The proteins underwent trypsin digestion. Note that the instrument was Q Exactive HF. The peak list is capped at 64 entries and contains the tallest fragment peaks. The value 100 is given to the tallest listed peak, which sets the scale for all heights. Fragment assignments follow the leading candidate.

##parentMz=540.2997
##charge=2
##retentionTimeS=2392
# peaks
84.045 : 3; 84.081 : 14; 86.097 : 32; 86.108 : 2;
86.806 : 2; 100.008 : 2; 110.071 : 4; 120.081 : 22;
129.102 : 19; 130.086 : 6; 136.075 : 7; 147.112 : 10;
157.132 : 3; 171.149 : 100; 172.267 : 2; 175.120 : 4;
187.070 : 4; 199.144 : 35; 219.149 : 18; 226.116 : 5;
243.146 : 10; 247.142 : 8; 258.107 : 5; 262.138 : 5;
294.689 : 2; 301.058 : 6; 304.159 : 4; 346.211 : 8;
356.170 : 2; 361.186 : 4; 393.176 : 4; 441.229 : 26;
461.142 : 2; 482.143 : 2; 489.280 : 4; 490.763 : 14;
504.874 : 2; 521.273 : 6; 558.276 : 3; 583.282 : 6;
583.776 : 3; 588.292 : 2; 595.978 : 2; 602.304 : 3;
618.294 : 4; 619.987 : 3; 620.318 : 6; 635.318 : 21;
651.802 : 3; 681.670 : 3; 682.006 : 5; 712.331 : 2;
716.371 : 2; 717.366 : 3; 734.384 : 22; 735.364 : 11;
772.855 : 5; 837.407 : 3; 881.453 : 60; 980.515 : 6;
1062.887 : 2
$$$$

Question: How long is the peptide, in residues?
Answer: 9 residues.

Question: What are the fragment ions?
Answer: y1 147.112, y2 262.138, y3 393.176, y4 521.273, y5 635.318, y6 734.384, y7 881.453, y7++ 441.229, y8 980.515, y8++ 490.763, b2 199.144, b3 346.211, y1-H2O 129.102, y1-NH3 130.086, y5-NH3 618.294, y6-H2O 716.371, a2 171.149, internal VF-CO 219.149, internal NK 243.146, internal VF 247.142, internal FVN 361.186, internal FVNK 489.280, immonium K-NH3 84.081, immonium F 120.081

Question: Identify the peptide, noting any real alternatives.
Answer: VVFVNKMDK, 99%

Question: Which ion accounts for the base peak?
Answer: You are looking at a2 at m/z 171.149, which corresponds to the first 2 residues (VV), charge 1+, minus CO.

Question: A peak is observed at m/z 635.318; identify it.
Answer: Identity of m/z 635.318: y5 - the last 5 residues (NKMDK), charge 1+.

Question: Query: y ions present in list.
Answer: y1, y2, y3, y4, y5, y6, y7 and y8.